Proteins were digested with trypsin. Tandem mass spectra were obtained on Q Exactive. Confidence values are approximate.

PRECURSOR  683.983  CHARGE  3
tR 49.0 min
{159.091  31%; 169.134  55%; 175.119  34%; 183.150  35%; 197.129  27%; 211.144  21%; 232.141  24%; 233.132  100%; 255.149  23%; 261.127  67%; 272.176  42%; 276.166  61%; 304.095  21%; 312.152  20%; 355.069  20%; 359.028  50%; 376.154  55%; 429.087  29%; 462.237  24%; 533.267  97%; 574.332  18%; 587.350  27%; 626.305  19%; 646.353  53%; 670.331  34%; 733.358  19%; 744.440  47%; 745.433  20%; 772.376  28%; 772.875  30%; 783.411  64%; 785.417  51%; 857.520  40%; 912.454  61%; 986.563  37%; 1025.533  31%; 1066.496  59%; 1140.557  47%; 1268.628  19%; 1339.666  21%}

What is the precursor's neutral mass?
The calculation (m/z − 1.00728) × 3 returns 2048.927 Da.

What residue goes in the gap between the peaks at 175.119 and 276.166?
The gap is 101.047, which matches threonine (T), residue mass 101.048.

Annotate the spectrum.
175.119 y1
197.129 b2-64
233.132 a2
261.127 b2
276.166 y2
304.095 DMG internal
376.154 b3
462.237 y4
533.267 y5
626.305 y11-17^2
646.353 y6
670.331 y12^2
772.376 y14^2
772.875 y14^2 isotope
783.411 y7
912.454 y8
1025.533 y9
1140.557 y10
1268.628 y11
1339.666 y12

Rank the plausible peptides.
- M[+15.9949]LDMGFAQDIEHIAGETR (99%)

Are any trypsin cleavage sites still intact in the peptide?
No missed sites.

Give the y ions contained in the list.
y1, y2, y4, y5, y6, y7, y8, y9, y10, y11, y12 and y14.

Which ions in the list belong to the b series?
b2 and b3.